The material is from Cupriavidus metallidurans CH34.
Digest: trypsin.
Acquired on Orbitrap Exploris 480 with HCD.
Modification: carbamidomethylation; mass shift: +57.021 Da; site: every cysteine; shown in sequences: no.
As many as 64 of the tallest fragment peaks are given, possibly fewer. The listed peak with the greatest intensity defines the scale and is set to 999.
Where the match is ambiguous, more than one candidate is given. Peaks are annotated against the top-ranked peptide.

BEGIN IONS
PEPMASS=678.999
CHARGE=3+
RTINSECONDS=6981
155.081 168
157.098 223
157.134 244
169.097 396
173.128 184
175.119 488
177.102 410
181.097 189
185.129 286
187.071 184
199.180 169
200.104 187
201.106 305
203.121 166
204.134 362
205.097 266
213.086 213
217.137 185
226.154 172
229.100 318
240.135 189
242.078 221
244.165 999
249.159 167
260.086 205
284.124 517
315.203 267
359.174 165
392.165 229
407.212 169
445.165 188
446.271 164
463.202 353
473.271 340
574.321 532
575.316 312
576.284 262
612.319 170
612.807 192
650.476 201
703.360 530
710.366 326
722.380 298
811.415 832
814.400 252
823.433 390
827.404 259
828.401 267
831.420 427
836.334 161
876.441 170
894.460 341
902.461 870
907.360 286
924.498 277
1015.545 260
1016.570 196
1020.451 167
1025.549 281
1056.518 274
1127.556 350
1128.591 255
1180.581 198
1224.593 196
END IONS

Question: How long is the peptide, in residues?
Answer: 20 residues.

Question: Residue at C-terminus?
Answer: Lysine (K)

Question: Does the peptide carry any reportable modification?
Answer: No reportable modification.

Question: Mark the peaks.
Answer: 244.165 y2 | 902.461 y9 | 574.321 y6 | 703.360 y7 | 831.420 y8 | 463.202 int. PMYA | 473.271 y5 | 907.360 b9 | 315.203 y3 | 576.284 int. PMYAL | 1015.545 y10 | 814.400 y8-NH3 | 392.165 int. PMY | 242.078 b3-H2O | 260.086 b3 | 445.165 b5 | 226.154 y2-H2O | 407.212 y8-H2O++ | 1020.451 b10 | 836.334 b8

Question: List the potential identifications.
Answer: GSDANPMYALLAQETGTAPK - 0.99
Another precursor seems to contribute: GFETITYMLAGR, charge 2, m/z 679.84; its peaks: 175.119 y1 | 205.097 b2 | 710.366 y6 | 811.415 y7 | 924.498 y8 | 1025.549 y9